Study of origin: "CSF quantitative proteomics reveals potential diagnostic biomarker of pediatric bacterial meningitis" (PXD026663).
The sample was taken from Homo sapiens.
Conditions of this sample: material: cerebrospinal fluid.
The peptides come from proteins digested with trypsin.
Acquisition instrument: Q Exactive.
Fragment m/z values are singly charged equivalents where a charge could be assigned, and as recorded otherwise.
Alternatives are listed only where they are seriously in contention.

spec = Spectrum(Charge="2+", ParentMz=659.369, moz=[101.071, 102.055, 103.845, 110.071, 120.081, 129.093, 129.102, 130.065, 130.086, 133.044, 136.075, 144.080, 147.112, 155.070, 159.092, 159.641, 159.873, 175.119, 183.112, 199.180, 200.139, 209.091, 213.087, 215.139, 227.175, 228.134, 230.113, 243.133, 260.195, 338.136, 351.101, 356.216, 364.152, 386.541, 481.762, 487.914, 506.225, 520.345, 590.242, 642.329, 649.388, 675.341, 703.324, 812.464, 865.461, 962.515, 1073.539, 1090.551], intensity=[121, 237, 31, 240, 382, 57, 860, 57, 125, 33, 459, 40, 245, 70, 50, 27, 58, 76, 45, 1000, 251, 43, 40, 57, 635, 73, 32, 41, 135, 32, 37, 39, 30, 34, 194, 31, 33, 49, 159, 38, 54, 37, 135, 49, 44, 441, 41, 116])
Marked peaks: {"147.112": "y1", "260.195": "y2", "520.345": "y4", "649.388": "y5", "865.461": "y7", "962.515": "y8", "481.762": "y8++", "227.175": "b2", "356.216": "b3", "129.102": "y1-H2O", "130.086": "y1-NH3", "1073.539": "y9-H2O", "199.180": "a2", "215.139": "int(LE-CO)", "243.133": "int(LE)", "590.242": "int(PESEF)", "703.324": "int(PESEFI)", "102.055": "imm(E)", "120.081": "imm(F)"}
Top hit: LLEPESEFIIK
Estimated confidence: very strong
Modified residues: none
Chemical formula: C62H100N12O19
Intensity explained: 68%
Bonds covered: 7 of 10
Protein match: Cadherin-22 (CDH22, Q9UJ99)
Protein's organism: Homo sapiens
Precursor neutral mass: 1316.723 Da
Order not shown by the fragments: E5-S6, F8-I9